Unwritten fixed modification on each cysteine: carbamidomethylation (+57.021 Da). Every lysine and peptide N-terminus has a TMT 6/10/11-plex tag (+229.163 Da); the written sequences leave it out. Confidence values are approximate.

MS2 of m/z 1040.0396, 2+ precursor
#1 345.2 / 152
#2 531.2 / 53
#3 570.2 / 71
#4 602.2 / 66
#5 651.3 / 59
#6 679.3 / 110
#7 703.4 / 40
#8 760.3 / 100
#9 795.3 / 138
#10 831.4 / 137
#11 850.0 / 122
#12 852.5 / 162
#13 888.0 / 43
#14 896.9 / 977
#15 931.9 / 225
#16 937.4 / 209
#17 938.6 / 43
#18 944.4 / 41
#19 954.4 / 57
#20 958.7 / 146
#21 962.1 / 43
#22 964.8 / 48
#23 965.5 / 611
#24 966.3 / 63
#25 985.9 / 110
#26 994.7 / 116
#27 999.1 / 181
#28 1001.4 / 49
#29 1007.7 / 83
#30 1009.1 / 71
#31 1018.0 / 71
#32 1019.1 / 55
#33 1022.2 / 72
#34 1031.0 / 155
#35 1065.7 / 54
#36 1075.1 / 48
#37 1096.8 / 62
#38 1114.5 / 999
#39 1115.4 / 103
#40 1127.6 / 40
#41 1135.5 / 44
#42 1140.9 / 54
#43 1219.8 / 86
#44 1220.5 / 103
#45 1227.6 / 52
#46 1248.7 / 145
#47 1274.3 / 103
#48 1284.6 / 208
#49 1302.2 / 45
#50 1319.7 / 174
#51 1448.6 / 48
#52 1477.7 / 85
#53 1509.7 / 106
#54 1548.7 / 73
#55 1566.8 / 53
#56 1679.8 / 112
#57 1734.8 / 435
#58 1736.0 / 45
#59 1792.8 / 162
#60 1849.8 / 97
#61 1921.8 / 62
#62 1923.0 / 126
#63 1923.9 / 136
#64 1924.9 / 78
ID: GP[Oxidation]P[Oxidation]GPQGLP[Oxidation]GLAGTAGEP[Oxidation]GR
Match probability: 75%
Measured neutral mass: 2078.065 Da
Peaks accounted for:
m/z 345.2: y3
m/z 531.2: y5
m/z 570.2: b4
m/z 602.2: y6
m/z 703.4: y7
m/z 760.3: y8
m/z 795.3: b6
m/z 831.4: y9
m/z 852.5: b7
m/z 888.0: y19-H2O 2+
m/z 896.9: y19 2+
m/z 937.4: a8
m/z 944.4: y10
m/z 965.5: b8
m/z 966.3: b8 isotope
m/z 1001.4: y11
m/z 1031.0: precursor-H2O 2+
m/z 1114.5: y12
m/z 1115.4: y12 isotope
m/z 1135.5: b10
m/z 1227.6: y13
m/z 1248.7: b11
m/z 1284.6: y14
m/z 1319.7: b12
m/z 1477.7: b14
m/z 1509.7: y16
m/z 1566.8: y17
m/z 1679.8: y18
m/z 1734.8: b17
m/z 1736.0: b17 isotope
m/z 1792.8: y19

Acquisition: The sample originates from Homo sapiens. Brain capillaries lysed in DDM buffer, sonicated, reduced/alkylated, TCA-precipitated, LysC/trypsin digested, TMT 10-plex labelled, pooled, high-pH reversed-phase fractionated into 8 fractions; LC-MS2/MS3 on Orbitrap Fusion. The digesting enzyme was trypsin. How were the spectra acquired? On Orbitrap Fusion, using CID. The fragment scans are low resolution (about ±0.5 m/z).